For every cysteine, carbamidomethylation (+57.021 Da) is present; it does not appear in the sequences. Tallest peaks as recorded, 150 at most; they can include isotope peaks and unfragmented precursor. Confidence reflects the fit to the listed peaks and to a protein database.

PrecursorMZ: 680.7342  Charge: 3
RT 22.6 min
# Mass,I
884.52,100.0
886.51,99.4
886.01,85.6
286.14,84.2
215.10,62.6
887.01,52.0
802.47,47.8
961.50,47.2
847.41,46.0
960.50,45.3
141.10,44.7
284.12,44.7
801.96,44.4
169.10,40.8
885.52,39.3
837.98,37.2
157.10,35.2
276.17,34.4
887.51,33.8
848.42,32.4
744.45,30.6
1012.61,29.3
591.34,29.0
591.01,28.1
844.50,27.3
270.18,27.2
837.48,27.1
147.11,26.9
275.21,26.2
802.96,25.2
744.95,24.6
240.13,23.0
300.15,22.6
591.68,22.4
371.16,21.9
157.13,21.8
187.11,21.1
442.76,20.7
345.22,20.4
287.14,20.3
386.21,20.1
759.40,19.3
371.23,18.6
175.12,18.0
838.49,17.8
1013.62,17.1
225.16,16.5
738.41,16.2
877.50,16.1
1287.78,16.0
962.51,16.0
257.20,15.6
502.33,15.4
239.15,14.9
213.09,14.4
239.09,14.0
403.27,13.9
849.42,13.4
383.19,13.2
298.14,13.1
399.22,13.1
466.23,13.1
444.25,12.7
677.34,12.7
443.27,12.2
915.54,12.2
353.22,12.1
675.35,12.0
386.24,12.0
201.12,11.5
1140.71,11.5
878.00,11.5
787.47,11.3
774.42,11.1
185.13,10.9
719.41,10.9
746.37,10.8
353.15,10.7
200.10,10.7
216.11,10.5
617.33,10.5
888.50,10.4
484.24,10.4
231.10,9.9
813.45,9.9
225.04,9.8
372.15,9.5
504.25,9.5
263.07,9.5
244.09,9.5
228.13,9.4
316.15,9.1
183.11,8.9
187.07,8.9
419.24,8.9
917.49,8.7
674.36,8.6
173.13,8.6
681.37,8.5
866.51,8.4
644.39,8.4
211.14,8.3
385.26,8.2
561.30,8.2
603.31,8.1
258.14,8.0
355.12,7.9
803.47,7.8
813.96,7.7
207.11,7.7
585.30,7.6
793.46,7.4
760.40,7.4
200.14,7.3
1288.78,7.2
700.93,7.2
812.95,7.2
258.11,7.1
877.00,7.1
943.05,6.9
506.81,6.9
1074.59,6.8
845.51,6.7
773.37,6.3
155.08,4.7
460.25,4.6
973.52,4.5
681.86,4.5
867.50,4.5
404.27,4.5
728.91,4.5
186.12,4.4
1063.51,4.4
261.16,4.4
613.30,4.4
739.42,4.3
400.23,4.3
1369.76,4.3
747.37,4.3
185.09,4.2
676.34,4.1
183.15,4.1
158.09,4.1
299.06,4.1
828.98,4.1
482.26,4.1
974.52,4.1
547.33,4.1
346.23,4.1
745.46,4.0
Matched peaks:
- 147.11: y1 +K
- 275.21: y2 +K
- 403.27: y3 +Q
- 502.33: y4 +V
- 787.47: y7 +GEV
- 884.52: y8 +P
- 442.76: y8++
- 1012.61: y9 +K
- 506.81: y9++
- 1140.71: y10 +K
- 1287.78: y11 +F
- 644.39: y11++
- 700.93: y12++ +I
- 744.45: y13++ +S
- 801.96: y14++ +N(+0.98)
- 837.48: y15++ +A
- 886.01: y16++ +P
- 591.01: y16+++
- 157.10: b2 +GV
- 270.18: b3 +I
- 257.20: y2-H2O
- 385.26: y3-H2O
- 386.24: y3-NH3
- 866.51: y8-H2O
- 867.50: y8-NH3
- 793.46: y14-NH3++
- 877.00: y16-H2O++
- 877.50: y16-NH3++
- 284.12: internal-PAN(+0.98)
- 286.14: internal-GEV
- 298.14: internal-N(+0.98)SI-H2O
- 316.15: internal-N(+0.98)SI
- 371.16: internal-PAN(+0.98)S
- 383.19: internal-PGEV
- 404.27: internal-FKK
- 482.26: internal-PGEVV
- 484.24: internal-PAN(+0.98)SI
- 287.14: internal-GEV isotope
- 443.27: y8++ isotope
- 591.34: y16+++ isotope
- 591.68: y16+++ 2nd isotope
- 744.95: y13++ isotope
- 745.46: y13++ 2nd isotope
- 802.47: y14++ isotope
- 802.96: y14++ 2nd isotope
- 803.47: y14++ 3rd isotope
- 837.98: y15++ isotope
- 838.49: y15++ 2nd isotope
- 878.00: y16-NH3++ isotope
- 885.52: y8 isotope
- 886.51: y16++ isotope
- 887.01: y16++ 2nd isotope
- 887.51: y16++ 3rd isotope
- 1013.62: y9 isotope
- 1288.78: y11 isotope
Matches:
1) GVIPAN(+0.98)SIFKKPGEVVQKK | very high
Elemental formula: C94H158N24O26 | Monoisotopic mass: 2039.1779 Da | Precursor mass error: +1.4 ppm | Bond coverage: 15 of 18 | Residues whose order the peaks leave open: G1-V2, G13-V15

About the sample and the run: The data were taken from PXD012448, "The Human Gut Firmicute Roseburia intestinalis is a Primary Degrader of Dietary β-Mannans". Sample source (organism): Roseburia intestinalis L1-82. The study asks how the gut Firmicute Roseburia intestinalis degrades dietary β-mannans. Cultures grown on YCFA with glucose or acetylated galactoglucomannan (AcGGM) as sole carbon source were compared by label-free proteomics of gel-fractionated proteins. The digest was prepared with trypsin. The fragmentation method was HCD, and the measurements were made on Q Exactive.